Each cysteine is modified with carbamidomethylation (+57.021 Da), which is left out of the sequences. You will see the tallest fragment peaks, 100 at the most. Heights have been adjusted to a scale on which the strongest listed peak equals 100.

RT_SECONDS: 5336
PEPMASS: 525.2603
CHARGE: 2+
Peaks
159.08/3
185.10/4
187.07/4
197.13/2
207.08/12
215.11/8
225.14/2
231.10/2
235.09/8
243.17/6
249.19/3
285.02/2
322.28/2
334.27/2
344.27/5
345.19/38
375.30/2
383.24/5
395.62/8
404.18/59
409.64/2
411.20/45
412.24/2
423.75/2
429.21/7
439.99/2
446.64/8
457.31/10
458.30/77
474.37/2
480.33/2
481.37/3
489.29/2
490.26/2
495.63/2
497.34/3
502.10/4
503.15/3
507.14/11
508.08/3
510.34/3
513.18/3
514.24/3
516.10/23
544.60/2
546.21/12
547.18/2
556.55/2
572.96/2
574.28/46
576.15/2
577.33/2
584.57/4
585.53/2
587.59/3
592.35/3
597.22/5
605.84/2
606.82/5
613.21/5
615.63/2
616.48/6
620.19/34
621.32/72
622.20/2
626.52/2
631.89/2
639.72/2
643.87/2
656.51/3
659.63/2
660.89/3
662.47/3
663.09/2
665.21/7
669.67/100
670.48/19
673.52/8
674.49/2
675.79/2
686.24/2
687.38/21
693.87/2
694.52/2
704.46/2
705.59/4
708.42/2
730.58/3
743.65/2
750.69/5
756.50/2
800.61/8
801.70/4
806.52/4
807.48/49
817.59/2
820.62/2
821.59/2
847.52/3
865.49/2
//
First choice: EIWYLCR[Label:13C(6)15N(4)]
Reliability: very strong
Runners-up: none
Modified residues: a heavy SILAC label on R7 | Formula: C42[13C]6H70N8[15N]4O12S | Monoisotopic mass: 1048.5040 Da | Precursor mass error: +2.0 ppm | Cleavages seen: 5 of 6 | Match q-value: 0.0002 | Protein: 1,4-dihydroxy-2-naphthoyl-CoA synthase (menB, Q99V48) | Residues: 170-176 | Species: Staphylococcus aureus | Observed mass: 1048.506 Da
Peak labels:
- immonium W, 159.08
- y1+, 185.10
- a2+, 215.11
- b2-H2O+, 225.14
- b2+, 243.17
- y2+, 345.19
- y5++, 404.18
- b3-H2O+, 411.20
- b3-H2O+ 13C, 412.24
- b3+, 429.21
- y3+, 458.30
- precursor-H2O++, 516.10
- b4-H2O+, 574.28
- b4+, 592.35
- y4+, 621.32
- y4+ 13C, 622.20
- b5-H2O+, 687.38
- y5+, 807.48

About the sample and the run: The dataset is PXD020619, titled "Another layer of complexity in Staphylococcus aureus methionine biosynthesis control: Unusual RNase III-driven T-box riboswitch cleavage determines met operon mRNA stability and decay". The biological material was derived from Staphylococcus aureus subsp. aureus str. Newman. The enzyme used for digestion was trypsin. Fragmented by CID. The fragment scans are low resolution (about ±0.5 m/z).